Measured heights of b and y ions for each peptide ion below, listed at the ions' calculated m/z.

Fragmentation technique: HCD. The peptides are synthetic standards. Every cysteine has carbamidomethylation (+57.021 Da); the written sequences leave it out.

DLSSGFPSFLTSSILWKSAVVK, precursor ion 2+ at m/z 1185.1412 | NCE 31
147.113: 7 [y1+];
229.118: 12 [b2+];
246.181: 26 [y2+];
316.150: 10 [b3+];
345.250: 9 [y3+];
416.287: 8 [y4+];
460.204: 30 [b5+];
503.319: 21 [y5+];
607.272: 34 [b6+];
631.414: 21 [y6+];
789.966: 6 [y14++];
817.493: 26 [y7+];
882.009: 100 [y16++];
930.577: 21 [y8+];
984.054: 10 [y18++];
1027.570: 7 [y19++];
1043.661: 8 [y9+];
1071.086: 7 [y20++];
1130.693: 10 [y10+];
1217.725: 26 [y11+];
1318.773: 55 [y12+];
1431.857: 30 [y13+];
1578.925: 9 [y14+];
1665.957: 11 [y15+];
1763.010: 68 [y16+]

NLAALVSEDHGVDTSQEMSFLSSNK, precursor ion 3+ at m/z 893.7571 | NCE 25
228.134: 52 [b2+];
299.171: 31 [b3+];
348.188: 8 [y3+];
348.190: 8 [y6++];
370.208: 27 [b4+];
435.220: 10 [y4+];
483.293: 13 [b5+];
582.361: 11 [b6+];
737.330: 6 [y13++];
782.404: 16 [y7+];
883.904: 7 [y16++];
883.913: 7 [b17++];
1005.939: 7 [y18++];
1042.487: 10 [y9+];
1049.455: 28 [y19++];
1098.989: 56 [y20++];
1155.531: 42 [y21++];
1191.050: 62 [y22++];
1206.611: 8 [b12+];
1226.568: 100 [y23++];
1321.638: 8 [b13+];
1473.653: 10 [y13+]

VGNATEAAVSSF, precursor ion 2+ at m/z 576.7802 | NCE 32
157.097: 6 [b2+];
166.086: 100 [y1+];
253.118: 44 [y2+];
271.140: 7 [b3+];
340.150: 9 [y3+];
643.305: 8 [b7+];
714.342: 15 [b8+]

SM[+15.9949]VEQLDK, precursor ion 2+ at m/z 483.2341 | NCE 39
147.113: 100 [y1+];
235.075: 100 [b2+];
262.140: 98 [y2+];
334.143: 15 [b3+];
375.224: 71 [y3+];
463.186: 3 [b4+];
503.282: 30 [y4+];
632.325: 51 [y5+];
731.393: 76 [y6+]

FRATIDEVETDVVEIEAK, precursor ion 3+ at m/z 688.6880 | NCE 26
147.113: 2 [y1+];
218.150: 3 [y2+];
304.177: 1 [b2+];
347.193: 4 [y3+];
417.211: 5 [b7++];
460.277: 4 [y4+];
466.745: 3 [b8++];
476.262: 1 [b4+];
502.269: 1 [y9++];
531.267: 4 [b9++];
581.791: 3 [b10++];
589.319: 12 [y5+];
639.304: 7 [b11++];
688.388: 100 [y6+];
704.373: 5 [b6+];
738.372: 1 [b13++];
787.456: 9 [y7+];
833.415: 25 [b7+];
859.436: 1 [b15++];
902.483: 11 [y8+];
932.484: 17 [b8+];
1003.531: 15 [y9+];
1061.526: 7 [b9+];
1132.573: 9 [y10+];
1277.601: 3 [b11+];
1376.669: 1 [b12+]

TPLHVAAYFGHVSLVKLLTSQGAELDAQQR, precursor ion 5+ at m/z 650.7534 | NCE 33
175.119: 15 [y1+];
199.108: 10 [b2+];
251.640: 4 [y4++];
303.178: 20 [y2+];
309.154: 5 [y5++];
310.182: 3 [b6++];
312.192: 4 [b3+];
365.696: 6 [y6++];
430.217: 2 [y7++];
431.236: 31 [y3+];
449.251: 9 [b4+];
502.273: 57 [y4+];
548.319: 11 [b5+];
574.323: 2 [b16+++];
586.323: 2 [y16+++];
597.806: 20 [b11++];
617.300: 100 [y5+];
647.341: 16 [b12++];
649.712: 3 [b18+++];
683.395: 2 [b19+++];
690.393: 5 [b7+];
690.857: 8 [b13++];
712.405: 6 [b20+++];
730.384: 36 [y6+];
731.738: 2 [y20+++];
747.399: 10 [b14++];
755.091: 3 [b21+++];
774.099: 8 [b22+++];
796.933: 14 [b15++];
797.778: 5 [b23+++];
840.792: 4 [b24+++];
853.457: 3 [b8+];
859.427: 15 [y7+];
860.980: 4 [b16++];
878.487: 3 [b25+++];
1057.547: 5 [b10+]

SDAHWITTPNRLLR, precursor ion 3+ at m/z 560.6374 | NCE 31
175.119: 6 [y1+];
203.066: 6 [b2+];
274.103: 1 [b3+];
288.203: 1 [y2+];
384.746: 2 [y6++];
401.287: 1 [y3+];
411.162: 14 [b4+];
435.269: 3 [y7++];
485.793: 14 [y8++];
542.335: 47 [y9++];
597.242: 6 [b5+];
635.375: 100 [y10++];
696.855: 1 [b12++];
703.904: 14 [y11++];
710.326: 2 [b6+];
739.423: 8 [y12++];
753.397: 1 [b13++];
768.484: 1 [y6+];
796.936: 1 [y13++];
811.373: 1 [b7+];
912.421: 1 [b8+];
970.579: 1 [y8+]